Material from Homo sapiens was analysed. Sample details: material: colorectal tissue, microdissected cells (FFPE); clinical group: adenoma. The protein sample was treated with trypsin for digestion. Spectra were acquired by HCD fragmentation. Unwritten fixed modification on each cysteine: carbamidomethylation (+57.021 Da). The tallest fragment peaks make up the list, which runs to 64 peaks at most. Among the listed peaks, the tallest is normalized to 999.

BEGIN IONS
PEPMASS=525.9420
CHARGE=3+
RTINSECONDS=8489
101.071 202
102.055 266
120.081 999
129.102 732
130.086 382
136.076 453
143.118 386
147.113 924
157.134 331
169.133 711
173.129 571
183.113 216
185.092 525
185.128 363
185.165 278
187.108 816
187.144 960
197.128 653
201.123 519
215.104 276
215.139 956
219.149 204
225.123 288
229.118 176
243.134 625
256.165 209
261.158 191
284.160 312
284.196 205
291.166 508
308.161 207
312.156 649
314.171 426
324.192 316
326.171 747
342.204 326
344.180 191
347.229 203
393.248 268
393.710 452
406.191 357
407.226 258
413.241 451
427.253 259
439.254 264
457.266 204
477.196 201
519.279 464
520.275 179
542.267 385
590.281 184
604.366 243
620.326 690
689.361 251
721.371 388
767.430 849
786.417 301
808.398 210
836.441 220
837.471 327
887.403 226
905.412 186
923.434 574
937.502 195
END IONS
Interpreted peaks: y1 at 147.113 | y3 at 291.166 | y4 at 406.191 | y5 at 519.279 | y6 at 620.326 | y7 at 721.371 | y8 at 808.398 | y9 at 923.434 | b2 at 243.134 | b3 at 344.180 | b4 at 457.266 | y1-H2O at 129.102 | y1-NH3 at 130.086 | y9-H2O at 905.412 | b2-H2O at 225.123 | b3-H2O at 326.171 | b4-H2O at 439.254 | a1 at 102.055 | a2 at 215.139 | parent-NH3+++ at 520.275 | int. PVD at 312.156
Candidate peptides: {"ELTLPVDSTTLDGSK": "very strong"}
Modified residues: none | Calculated monoisotopic mass: 1574.8039 Da | Matched intensity: 38% | Backbone bonds with an ion: 11 of 14 | Source protein: Dyslexia-associated protein KIAA0319-like protein (KIAA0319L, Q8IZA0) | Organism: Homo sapiens | Measured neutral mass: 1574.804 Da | Stretches of unproven order: E1-L2, P5-V6, G13-S14